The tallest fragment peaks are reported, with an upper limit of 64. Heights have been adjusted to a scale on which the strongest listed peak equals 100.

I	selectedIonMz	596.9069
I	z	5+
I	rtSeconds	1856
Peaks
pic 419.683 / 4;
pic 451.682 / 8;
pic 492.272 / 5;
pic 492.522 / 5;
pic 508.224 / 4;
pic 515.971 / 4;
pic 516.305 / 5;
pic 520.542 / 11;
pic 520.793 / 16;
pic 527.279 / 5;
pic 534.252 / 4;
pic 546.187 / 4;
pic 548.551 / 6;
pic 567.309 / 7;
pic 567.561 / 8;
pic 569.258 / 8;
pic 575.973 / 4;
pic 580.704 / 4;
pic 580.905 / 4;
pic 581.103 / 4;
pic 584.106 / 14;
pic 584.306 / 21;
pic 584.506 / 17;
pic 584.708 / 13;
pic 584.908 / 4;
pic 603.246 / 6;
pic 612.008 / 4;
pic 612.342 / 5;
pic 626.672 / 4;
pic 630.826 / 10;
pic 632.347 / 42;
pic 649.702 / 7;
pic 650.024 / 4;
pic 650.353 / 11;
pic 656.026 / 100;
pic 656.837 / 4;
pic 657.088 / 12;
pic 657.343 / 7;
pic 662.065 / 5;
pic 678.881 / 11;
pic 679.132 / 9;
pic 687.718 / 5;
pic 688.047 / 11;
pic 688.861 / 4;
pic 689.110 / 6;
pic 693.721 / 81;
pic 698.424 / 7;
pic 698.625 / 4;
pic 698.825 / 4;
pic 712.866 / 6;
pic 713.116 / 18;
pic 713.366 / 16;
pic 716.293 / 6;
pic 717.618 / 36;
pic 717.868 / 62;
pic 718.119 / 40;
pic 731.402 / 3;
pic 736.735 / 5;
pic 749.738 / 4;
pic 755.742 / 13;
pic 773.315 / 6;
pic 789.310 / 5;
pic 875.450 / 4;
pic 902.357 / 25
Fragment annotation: {"713.366": "y11++", "632.347": "y15+++", "656.026": "y16+++", "508.224": "b8++", "656.837": "b11++", "584.106": "prec-CH4SO^5", "584.306": "prec-CH4SO^5 isotope", "584.506": "prec-CH4SO^5 2nd isotope", "584.708": "prec-CH4SO^5 3rd isotope", "657.343": "b11++ isotope"}
Suggested sequence: YIDEHELDALLKDLYEKNKKEM(+15.99)NI (confidence 0.60)
Precursor neutral mass: 2979.498 Da

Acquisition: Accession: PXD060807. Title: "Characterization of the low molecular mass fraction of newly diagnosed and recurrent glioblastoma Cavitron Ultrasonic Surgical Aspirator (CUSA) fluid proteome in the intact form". The sample was prepared from Homo sapiens. Sample conditions: material: CUSA fluid from 5-ALA positive periphery; clinical group: recurrent glioblastoma; extract: <10 kDa filtrate, intact peptides (FASP); pooling: pooled across patients. The workflow contained no protease digestion step. Instrument: LTQ Orbitrap Elite.